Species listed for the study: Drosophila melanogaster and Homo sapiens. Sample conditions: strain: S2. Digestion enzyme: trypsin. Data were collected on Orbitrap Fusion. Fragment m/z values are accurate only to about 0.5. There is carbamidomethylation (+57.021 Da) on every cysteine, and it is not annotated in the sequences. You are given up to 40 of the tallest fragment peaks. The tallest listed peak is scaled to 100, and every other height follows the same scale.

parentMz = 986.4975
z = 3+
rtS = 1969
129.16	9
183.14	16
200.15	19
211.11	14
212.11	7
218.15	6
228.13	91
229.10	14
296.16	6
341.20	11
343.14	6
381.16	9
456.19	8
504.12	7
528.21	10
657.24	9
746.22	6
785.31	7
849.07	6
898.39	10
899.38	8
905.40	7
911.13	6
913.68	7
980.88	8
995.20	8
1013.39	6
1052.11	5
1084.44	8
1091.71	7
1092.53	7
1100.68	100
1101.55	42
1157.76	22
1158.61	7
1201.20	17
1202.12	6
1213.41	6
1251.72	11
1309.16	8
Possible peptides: {"LNLDTSNPNYELEKLEADIKEFYAK": "99%"}
PTMs: none; Chemical formula: C133H205N31O45; Calculated monoisotopic mass: 2956.4706 Da; Mass error: +0.0 ppm; Intensity explained: 72%; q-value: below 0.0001; From protein: Integrator complex subunit 14 (IntS14, Q9VPY0); Stretches of unproven order: L1-N2, L12-L15, A24-K25
Assigned peaks: 218.15 y_2; 381.16 y_3; 528.21 y_4; 657.24 y_5; 785.31 y_6; 898.39 y_7; 1013.39 y_8; 1084.44 y_9; 1213.41 y_10; 849.07 y_14²⁺; 913.68 y_15²⁺; 995.20 y_16²⁺; 1052.11 y_17²⁺; 1100.68 y_18²⁺; 1157.76 y_19²⁺; 1201.20 y_20²⁺; 1251.72 y_21²⁺; 1309.16 y_22²⁺; 228.13 b_2; 341.20 b_3; 456.19 b_4; 1091.71 y_18-H2O²⁺; 211.11 b_2-NH3; 200.15 a_2 or y_2-H2O